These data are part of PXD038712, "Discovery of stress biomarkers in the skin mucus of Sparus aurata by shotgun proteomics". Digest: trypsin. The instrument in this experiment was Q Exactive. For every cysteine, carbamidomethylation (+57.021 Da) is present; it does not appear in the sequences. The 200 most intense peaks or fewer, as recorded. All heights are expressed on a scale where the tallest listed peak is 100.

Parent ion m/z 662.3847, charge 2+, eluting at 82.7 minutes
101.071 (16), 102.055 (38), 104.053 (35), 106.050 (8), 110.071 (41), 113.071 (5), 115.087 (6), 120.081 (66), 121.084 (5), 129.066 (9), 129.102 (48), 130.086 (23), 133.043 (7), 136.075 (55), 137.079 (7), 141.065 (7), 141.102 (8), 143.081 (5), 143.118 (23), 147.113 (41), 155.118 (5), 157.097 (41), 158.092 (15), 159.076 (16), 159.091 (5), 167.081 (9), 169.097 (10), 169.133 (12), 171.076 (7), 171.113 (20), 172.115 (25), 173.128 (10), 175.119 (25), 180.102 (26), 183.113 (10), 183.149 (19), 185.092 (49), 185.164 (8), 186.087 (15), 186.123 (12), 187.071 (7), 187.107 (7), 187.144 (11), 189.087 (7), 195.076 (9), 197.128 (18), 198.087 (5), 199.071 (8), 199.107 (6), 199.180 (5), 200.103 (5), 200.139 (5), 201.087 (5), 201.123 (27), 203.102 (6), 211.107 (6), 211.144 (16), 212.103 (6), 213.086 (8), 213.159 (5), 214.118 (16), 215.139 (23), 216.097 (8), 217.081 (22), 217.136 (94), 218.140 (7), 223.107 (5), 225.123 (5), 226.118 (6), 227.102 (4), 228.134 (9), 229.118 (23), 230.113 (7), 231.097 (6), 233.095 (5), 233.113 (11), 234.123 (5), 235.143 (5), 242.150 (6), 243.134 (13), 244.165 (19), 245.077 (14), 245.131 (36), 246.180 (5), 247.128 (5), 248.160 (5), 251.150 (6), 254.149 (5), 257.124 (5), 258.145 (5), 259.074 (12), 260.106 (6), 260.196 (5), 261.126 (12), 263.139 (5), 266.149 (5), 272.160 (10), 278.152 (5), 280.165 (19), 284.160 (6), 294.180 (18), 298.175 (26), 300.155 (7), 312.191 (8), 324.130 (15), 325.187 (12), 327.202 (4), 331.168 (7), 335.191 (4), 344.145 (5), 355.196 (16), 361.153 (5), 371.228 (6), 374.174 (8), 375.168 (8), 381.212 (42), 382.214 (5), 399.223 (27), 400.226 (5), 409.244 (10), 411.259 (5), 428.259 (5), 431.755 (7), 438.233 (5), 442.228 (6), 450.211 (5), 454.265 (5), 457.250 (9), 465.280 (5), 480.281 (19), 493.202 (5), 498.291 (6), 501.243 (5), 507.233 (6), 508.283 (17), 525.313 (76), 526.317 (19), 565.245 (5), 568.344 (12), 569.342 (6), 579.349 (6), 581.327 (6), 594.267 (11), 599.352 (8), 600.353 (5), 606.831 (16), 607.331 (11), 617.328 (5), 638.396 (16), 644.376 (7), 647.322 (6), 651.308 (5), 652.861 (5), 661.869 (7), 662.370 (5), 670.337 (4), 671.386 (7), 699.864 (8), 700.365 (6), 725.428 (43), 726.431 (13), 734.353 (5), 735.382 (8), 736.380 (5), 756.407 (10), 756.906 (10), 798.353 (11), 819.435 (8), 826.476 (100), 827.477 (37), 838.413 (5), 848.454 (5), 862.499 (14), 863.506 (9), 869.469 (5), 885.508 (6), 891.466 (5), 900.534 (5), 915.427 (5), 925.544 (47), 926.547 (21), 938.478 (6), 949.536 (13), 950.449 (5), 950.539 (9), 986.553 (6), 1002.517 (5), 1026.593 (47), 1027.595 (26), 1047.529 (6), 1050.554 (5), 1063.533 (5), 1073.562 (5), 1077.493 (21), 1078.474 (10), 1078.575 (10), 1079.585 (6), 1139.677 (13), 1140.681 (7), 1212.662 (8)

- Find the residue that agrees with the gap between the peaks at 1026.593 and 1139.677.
  Subtraction gives 113.084, which matches the residue mass of leucine or isoleucine (L/I) (113.084).

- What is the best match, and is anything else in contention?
  SPLTVTSLPPGVR
Confidence in the match: high

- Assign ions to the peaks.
  157.097	a2
158.092	y1-17
167.081	b2-18
175.119	y1
185.092	b2
254.149	int(PGV)
280.165	b3-18
294.180	int(PLT-18)
298.175	b3
312.191	int(PLT)
371.228	a4
381.212	b4-18
382.214	b4-18 13C
399.223	b4
400.226	b4 13C
411.259	int(PLTV)
428.259	y4
480.281	b5-18
498.291	b5
508.283	y5-17
525.313	y5
526.317	y5 13C
581.327	b6-18
638.396	y6
725.428	y7
726.431	y7 13C
826.476	y8
827.477	y8 13C
925.544	y9
926.547	y9 13C
1026.593	y10
1027.595	y10 13C
1139.677	y11
1140.681	y11 13C

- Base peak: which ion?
  The ion y8 gives the peak at m/z 826.476; it corresponds to the last 8 residues (TSLPPGVR), charge 1+.

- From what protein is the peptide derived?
  Host cell factor 1 (hcfc1a, A0A671W569), residues 505 to 517.

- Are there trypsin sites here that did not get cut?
  No site was missed.

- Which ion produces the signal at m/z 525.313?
  At m/z 525.313: y5, corresponding to the last 5 residues (PPGVR), charge 1+.